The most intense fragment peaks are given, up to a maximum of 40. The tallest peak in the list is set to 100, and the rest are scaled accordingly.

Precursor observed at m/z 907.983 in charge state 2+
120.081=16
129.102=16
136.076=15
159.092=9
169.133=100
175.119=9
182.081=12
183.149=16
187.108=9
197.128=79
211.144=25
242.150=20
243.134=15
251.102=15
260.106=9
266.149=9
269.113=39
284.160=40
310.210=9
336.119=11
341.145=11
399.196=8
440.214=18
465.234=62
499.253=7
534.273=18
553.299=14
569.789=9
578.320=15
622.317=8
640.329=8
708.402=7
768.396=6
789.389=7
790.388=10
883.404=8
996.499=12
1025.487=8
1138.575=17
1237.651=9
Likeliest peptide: IPENVSLQDAAVLPVSY (99%)
Calculated mass: 1813.9462 Da; Matched intensity: 51%; Backbone bonds with an ion: 9 of 16; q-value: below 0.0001; Protein match: Quinone oxidoreductase-like protein 2 (Cryzl2, Q3UNZ8); Species: Mus musculus
Identified fragments:
120.081=16 "unassigned"
129.102=16 "unassigned"
136.076=15 "Imm-Y"
159.092=9 "unassigned"
169.133=100 "unassigned"
175.119=9 "unassigned"
182.081=12 "y1"
183.149=16 "a2"
187.108=9 "unassigned"
197.128=79 "unassigned"
211.144=25 "b2"
242.150=20 "internal AAV"
243.134=15 "unassigned"
251.102=15 "y2-18"
260.106=9 "unassigned"
266.149=9 "internal PVS-18"
269.113=39 "y2"
284.160=40 "internal PVS"
310.210=9 "internal VLP"
336.119=11 "unassigned"
341.145=11 "internal PEN"
399.196=8 "unassigned"
440.214=18 "internal PENV"
465.234=62 "y4"
499.253=7 "unassigned"
534.273=18 "unassigned"
553.299=14 "b5"
569.789=9 "unassigned"
578.320=15 "y5"
622.317=8 "b6-18"
640.329=8 "b6"
708.402=7 "unassigned"
768.396=6 "unassigned"
789.389=7 "unassigned"
790.388=10 "unassigned"
883.404=8 "unassigned"
996.499=12 "b9"
1025.487=8 "unassigned"
1138.575=17 "b11"
1237.651=9 "b12"

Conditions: This one is from Mus musculus. The study examines how loss of complex I subunit NDUFS4, in a mouse model of Leigh syndrome, affects complex I structure, assembly and function. This dataset gives label-free relative quantification of proteins in kidney mitochondrial membranes from wild-type and ndufs4 knockout littermates, with repeated injections of one sample per genotype. Sample details: material: kidney mitochondrial membranes; genotype: wild type; health: healthy; time: age 4-5 weeks. Protein cleavage by trypsin. For these measurements the instrument was Q Exactive HF and fragmentation was done by HCD.